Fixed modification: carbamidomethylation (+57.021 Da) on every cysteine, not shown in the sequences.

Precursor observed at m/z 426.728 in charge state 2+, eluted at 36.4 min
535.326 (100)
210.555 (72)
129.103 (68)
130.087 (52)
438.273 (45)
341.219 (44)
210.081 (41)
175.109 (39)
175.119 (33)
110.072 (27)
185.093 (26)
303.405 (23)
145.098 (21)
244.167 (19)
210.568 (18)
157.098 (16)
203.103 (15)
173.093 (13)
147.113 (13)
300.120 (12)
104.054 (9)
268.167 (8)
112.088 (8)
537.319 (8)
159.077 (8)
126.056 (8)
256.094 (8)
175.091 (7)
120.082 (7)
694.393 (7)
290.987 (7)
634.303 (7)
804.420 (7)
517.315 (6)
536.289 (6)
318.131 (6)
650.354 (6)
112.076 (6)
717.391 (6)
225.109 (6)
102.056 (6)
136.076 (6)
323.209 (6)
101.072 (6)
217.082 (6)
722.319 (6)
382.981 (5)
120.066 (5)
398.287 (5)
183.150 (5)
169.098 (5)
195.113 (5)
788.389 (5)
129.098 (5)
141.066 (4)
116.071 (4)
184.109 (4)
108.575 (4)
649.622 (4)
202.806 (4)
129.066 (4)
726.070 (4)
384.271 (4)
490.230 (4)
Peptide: TTDPPPPK (prob. 99%)
Chemical formula: C38H61N9O13 | Explained intensity: 49% | Backbone bonds with an ion: 6 of 7 | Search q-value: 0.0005 | Protein match: SD08549p (Dmel\CG7943, Q7K483) | Position in protein: 12-19 | Taxon: Drosophila melanogaster | Measured neutral mass: 851.441 Da
Fragment annotation: 535.33 y5, 129.10 y1-18, 130.09 y1-17, 438.27 y4, 341.22 y3, 175.11 a2, 185.09 b2-18, 244.17 y2, 203.10 b2, 147.11 y1, 300.12 b3-18, 268.17 y5^2, 318.13 b3, 650.35 y6, 323.21 y3-18, 217.08 int(TD), 195.11 int(PP)

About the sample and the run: The sample was obtained from Drosophila melanogaster. The proteins underwent trypsin digestion. The technique used to fragment the peptides was HCD.